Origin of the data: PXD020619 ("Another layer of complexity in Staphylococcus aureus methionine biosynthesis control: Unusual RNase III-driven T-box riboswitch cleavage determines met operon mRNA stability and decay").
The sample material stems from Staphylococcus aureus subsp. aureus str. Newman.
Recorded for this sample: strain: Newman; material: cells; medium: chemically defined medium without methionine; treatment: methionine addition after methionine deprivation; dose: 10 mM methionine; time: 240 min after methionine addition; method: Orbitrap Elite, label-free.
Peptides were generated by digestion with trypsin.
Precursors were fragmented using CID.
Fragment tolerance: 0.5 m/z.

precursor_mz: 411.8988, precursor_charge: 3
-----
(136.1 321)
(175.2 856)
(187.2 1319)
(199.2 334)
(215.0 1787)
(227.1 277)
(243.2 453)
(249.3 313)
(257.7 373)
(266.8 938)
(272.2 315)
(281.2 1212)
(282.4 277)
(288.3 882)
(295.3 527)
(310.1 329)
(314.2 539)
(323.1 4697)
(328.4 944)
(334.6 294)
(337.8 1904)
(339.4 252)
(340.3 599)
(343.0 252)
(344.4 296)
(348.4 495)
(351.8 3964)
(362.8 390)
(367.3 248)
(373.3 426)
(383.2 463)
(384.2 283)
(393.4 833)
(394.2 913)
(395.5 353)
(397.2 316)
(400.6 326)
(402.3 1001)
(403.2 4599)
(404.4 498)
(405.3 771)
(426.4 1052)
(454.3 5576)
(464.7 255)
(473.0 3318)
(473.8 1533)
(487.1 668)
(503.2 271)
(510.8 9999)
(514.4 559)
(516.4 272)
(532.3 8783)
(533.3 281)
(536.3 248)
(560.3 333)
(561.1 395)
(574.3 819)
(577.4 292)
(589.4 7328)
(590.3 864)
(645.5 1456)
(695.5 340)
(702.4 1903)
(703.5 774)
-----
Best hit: KPSLYLEDLR (confidence 0.99)
Modified residues: none; Intensity explained: 49%; Cleavages seen: 6 of 9; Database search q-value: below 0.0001; Source protein: Uncharacterized protein (NWMN_2405, A0A0H3KAI5); Protein positions: 6-15; Organism: Staphylococcus aureus; Precursor neutral mass: 1232.675 Da
Peak annotations:
Imm-Y 136.1
y1 175.2
y4^2 266.8
y2 288.3
y5^2 323.1
b6^2 351.8
y3 403.2
y3 iso1 404.4
b4 426.4
b8^2 473.8
y4 532.3
y4 iso1 533.3
b5 589.4
b5 iso1 590.3
y5 645.5
b6 702.4
b6 iso1 703.5